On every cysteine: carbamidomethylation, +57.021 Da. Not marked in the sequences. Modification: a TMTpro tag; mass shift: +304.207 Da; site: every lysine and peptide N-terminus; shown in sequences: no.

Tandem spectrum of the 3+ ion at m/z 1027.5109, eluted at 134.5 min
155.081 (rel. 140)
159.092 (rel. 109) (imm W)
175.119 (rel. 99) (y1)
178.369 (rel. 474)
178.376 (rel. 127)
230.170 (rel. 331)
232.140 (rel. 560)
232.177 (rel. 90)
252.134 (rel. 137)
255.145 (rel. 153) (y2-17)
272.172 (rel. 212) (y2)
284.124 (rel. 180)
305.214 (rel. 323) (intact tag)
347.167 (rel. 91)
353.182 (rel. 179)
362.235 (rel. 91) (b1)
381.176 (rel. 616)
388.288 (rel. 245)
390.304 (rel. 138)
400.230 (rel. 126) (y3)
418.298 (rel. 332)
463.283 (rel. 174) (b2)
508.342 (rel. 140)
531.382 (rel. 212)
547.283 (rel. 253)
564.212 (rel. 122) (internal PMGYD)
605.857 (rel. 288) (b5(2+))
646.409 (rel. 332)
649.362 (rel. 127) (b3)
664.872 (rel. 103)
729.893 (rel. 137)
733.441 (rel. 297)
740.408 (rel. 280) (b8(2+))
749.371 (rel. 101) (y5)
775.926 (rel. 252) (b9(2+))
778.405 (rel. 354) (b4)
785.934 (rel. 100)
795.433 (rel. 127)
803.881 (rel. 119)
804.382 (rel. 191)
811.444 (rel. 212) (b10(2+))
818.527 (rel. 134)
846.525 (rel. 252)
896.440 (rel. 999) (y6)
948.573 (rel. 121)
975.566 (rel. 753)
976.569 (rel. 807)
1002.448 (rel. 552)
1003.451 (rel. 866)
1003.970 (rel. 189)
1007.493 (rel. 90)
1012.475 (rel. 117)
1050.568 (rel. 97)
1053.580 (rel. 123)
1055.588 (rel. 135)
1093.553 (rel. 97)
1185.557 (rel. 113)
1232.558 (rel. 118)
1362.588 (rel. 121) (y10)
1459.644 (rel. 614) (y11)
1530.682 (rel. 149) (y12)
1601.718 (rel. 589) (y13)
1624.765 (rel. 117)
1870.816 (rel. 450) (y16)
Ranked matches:
1) GTWEKPGDAAPMGYDFWYQPR (prob. 99%)
Mods: only the fixed ones
Formula: C131[13C]14H204N30[15N]4O38S
Precursor mass error: -1.3 ppm
From protein: Methanethiol oxidase (Selenbp1, P17563)
Protein positions: 175-195
Taxon: Mus musculus
Precursor neutral mass: 3079.511 Da

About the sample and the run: Sample: Mus musculus. Recorded for this sample: material: pancreas tissue; extract: phosphopeptide enrichment (Fe-NTA). The peptides come from proteins digested with trypsin. Acquired on Orbitrap Fusion Lumos with HCD.